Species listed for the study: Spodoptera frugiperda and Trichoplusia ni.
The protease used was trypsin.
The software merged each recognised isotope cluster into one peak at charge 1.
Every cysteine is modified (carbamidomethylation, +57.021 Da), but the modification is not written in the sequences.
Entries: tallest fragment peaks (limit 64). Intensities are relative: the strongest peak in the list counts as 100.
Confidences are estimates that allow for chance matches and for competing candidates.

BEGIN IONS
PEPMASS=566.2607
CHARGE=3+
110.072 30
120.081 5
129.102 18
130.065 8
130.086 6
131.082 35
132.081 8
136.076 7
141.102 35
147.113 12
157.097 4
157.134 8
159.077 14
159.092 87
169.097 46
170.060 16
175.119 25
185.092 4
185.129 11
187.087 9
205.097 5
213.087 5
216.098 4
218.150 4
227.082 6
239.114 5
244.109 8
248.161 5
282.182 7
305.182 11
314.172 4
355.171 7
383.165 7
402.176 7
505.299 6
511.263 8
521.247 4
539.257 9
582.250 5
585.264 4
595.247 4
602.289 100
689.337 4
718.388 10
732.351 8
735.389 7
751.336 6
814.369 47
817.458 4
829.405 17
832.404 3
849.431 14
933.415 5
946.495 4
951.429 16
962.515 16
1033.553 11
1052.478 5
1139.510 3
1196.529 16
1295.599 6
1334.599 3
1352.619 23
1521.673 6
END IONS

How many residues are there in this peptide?
It has 16 residues.

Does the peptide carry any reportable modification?
No reportable modification.

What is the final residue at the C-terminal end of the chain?
Arginine [R].

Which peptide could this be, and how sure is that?
SAWGVGSTHPDPSQDR
Certainty: 99%

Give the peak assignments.
110.072,H immonium
129.102,GV-CO internal
131.082,a2
157.097,GV internal
159.077,b2
159.092,W immonium
175.119,y1
185.092,PS internal
213.087,PD internal
216.098,SQ internal
239.114,TH internal
244.109,WG internal
383.165,GSTH internal
402.176,b4
585.264,y5-NH3
602.289,y5
814.369,y7
933.415,y8-H2O
951.429,y8
1052.478,y9
1139.510,y10
1196.529,y11
1295.599,y12
1334.599,y13-H2O
1352.619,y13
1521.673,y14-NH3

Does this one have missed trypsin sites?
None.